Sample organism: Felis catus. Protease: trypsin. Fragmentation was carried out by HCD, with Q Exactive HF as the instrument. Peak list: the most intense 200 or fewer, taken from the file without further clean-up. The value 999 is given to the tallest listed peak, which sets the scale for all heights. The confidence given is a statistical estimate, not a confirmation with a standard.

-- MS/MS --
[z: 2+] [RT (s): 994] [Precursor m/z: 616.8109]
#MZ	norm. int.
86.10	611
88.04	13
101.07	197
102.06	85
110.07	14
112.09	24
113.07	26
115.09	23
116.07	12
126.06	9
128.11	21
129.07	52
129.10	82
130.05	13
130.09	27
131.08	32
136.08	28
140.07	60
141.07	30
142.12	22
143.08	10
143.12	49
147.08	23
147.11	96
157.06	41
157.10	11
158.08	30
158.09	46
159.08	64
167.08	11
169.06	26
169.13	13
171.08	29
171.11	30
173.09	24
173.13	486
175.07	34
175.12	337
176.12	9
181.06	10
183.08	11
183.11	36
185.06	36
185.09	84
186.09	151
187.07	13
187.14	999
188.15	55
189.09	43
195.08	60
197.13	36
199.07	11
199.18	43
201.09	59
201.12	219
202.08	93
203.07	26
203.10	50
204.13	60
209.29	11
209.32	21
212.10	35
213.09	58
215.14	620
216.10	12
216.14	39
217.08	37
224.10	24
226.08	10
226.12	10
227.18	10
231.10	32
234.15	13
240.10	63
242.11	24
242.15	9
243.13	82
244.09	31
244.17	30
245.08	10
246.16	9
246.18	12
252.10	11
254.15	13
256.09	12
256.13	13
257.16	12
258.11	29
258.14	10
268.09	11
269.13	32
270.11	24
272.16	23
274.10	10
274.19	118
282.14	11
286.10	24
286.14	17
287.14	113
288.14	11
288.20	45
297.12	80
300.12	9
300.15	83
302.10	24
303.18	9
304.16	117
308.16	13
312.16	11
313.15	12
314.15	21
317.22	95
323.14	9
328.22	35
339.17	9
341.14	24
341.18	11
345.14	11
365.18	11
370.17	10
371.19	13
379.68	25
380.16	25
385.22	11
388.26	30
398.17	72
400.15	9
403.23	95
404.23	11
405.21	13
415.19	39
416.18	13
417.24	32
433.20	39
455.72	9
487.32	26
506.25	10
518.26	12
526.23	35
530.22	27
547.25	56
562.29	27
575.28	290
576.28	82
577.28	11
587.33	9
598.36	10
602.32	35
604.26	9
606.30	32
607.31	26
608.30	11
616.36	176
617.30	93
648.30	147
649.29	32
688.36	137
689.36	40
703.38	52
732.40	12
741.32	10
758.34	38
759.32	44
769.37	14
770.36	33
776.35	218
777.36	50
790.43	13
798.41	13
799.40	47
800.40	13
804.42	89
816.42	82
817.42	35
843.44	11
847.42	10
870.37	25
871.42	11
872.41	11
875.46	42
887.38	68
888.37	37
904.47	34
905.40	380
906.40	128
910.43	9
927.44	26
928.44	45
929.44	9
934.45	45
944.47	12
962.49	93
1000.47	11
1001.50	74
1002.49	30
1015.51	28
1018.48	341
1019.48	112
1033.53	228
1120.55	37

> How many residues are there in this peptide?
10 amino acid residues.

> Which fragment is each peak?
187.14 a2 | 215.14 b2 | 86.10 imm. L/I | 905.40 y7 | 1018.48 y8 | 175.12 y1 | 776.35 y6 | 101.07 imm. Q | 648.30 y5 | 906.40 y7 isotope | 304.16 y2 | 287.14 y2-NH3 | 1019.48 y8 isotope | 102.06 imm. E | 243.13 IE internal | 887.38 y7-H2O | 240.10 EQ-H2O internal | 547.25 y4 | 188.15 a2 isotope | 777.36 y6 isotope | 158.09 y1-NH3 | 759.32 y6-NH3 | 199.18 LI-CO internal | 216.14 b2 isotope | 415.19 y3-H2O | 433.20 y3 | 758.34 y6-H2O | 888.37 y7-NH3 | 197.13 b2-H2O | 328.22 b3 | 649.29 y5 isotope | 244.09 NE internal | 258.11 EQ internal | 530.22 y4-NH3 | 379.68 y6-H2O++ | 112.09 imm. R-NH3 | 416.18 y3-NH3 | 371.19 IEQ internal | 216.10 TN internal | 608.30 p-NH3++ | 1000.47 y8-H2O | 345.14 TNE internal | 288.14 y2-NH3 isotope | 227.18 LI internal | 226.08 NE-H2O internal | 176.12 y1 isotope

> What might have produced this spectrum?
TLIEQTNEER [confident]
Probable co-eluting peptide: ETGQQIGDEVR, charge 2, m/z 616.30; its peaks: 231.10 b2 | 274.19 y2 | 403.23 y3 | 518.26 y4 | 575.28 y5 | 688.36 y6 | 816.42 y7 | 944.47 y8 | 1001.50 y9